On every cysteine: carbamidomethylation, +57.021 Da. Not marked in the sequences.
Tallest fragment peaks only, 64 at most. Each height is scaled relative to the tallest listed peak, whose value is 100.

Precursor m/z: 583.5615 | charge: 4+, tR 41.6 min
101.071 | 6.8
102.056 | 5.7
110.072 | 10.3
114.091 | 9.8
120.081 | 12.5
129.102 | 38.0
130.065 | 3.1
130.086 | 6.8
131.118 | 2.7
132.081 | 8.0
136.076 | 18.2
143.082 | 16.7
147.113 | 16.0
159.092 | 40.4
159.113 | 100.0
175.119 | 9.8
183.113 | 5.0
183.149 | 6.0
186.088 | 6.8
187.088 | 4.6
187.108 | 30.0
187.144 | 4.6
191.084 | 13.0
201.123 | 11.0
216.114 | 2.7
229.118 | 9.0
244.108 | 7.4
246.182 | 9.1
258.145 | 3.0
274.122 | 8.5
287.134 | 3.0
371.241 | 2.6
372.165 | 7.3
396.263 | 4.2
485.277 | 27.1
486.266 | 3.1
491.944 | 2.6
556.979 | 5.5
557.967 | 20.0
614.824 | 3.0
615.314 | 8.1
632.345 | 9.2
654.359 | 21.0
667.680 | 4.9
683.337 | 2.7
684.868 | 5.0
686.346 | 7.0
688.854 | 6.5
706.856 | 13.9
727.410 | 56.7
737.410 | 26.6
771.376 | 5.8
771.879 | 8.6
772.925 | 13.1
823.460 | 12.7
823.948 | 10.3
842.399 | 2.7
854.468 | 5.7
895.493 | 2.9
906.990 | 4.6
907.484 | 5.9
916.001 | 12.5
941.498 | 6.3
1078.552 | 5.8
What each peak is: 101.071: Imm-Q | 102.056: Imm-E | 110.072: Imm-H | 129.102: y1-18 | 130.086: y1-17 | 147.113: y1 | 159.092: Imm-W | 159.113: a2 | 186.088: int. GQ | 187.108: b2 | 201.123: int. EV-28 | 216.114: int. GW-28 | 229.118: int. EV | 244.108: int. GW | 246.182: y2 | 258.145: b3 | 287.134: int. GQT | 372.165: int. WGQ | 396.263: int. PLGK | 485.277: y4-18 | 491.944: y13(3+) | 632.345: y11(2+) | 737.410: y13(2+) | 772.925: y14(2+) | 823.460: y15(2+) | 854.468: y7 | 906.990: y17-18(2+) | 907.484: y17-17(2+) | 916.001: y17(2+) | 941.498: y8 | 1078.552: y9
Interpretation: SVAGWGQTAPLGKHSHTLQEVK - almost certain, 99%
Modifications: none
Chemical formula: C103H163N31O31
Calculated mass: 2330.2131 Da
Share of listed intensity explained: 59%
Cleavages seen: 12 of 21
Taxon: Homo sapiens
Neutral mass: 2330.217 Da
Order not shown by the fragments: S1-V2, G4-W5, G6-Q7, P10-L11, G12-K13, H16-E20

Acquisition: Organism: Homo sapiens. Sample details: material: peripheral blood mononuclear cells; treatment: inflammatory stimulation plus dexamethasone; extract: nuclear proteins; method: Q Exactive LC-MS/MS. Tandem mass spectra were obtained by HCD.